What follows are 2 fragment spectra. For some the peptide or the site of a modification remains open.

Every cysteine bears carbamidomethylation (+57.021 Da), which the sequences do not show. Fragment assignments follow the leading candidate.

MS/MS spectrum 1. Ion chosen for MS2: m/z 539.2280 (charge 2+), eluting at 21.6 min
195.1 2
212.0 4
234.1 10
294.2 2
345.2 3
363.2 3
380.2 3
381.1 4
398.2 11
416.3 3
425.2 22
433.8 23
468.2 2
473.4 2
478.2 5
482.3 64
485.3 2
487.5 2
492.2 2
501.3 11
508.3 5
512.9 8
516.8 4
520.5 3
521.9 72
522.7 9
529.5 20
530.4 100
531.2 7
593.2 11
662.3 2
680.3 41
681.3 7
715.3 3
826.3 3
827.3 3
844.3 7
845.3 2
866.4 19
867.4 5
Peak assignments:
y2 +SK	234.1
y3 +E	363.2
y4 +D	478.2
y5 +D	593.2
y6 +S	680.3
y7 +W	866.4
y7(2+)	433.8
y8(2+) +P	482.3
b2 +NP	212.0
b3 +W	398.2
b4 +S	485.3
b6 +DD	715.3
b7 +E	844.3
y3-H2O	345.2
y6-H2O	662.3
b2-NH3	195.1
b3-H2O	380.2
b3-NH3	381.1
b4-NH3	468.2
b7-H2O	826.3
b7-NH3	827.3
parent-H2O(2+)	530.4
y6+i	681.3
b7+i	845.3
y7+i	867.4
Matches:
1. NPWSDDESK [0.99]
Molecular formula: C45H64N12O19
Precursor mass error: +0.4 ppm
Observed mass: 1076.441 Da

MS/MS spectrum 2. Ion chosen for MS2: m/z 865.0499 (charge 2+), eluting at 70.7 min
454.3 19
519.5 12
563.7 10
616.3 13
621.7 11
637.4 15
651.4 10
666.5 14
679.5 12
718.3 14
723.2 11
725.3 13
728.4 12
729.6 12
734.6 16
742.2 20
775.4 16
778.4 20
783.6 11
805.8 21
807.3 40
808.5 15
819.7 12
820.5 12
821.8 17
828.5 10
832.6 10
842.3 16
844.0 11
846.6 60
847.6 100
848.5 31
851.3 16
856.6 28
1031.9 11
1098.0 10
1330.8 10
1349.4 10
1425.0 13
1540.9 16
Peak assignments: no assignments
Matches: unknown
Observed mass: 1728.085 Da

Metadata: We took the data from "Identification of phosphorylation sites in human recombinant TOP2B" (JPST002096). Sample organism: Homo sapiens. The study asks how ERK1 and ERK2 regulate TOP2B during immediate early gene transcription. Recombinant deubiquitinated human TOP2B purified from HEK293 cells was phosphorylated in vitro by ERK1 or ERK2 forms, or given kinase storage buffer only, and the TOP2B gel band was analysed to map phosphorylation sites. Experimental condition: strain: HEK293 (protein source); material: recombinant deubiquitinated TOP2B protein, gel band; treatment: ERK2 kinase; method: nano C18 LC-MS/MS, LTQ-Orbitrap Velos Pro, CID top-10. Digested with trypsin. For these spectra the fragmentation method was CID. MS2 resolution: low (0.5 m/z tolerance).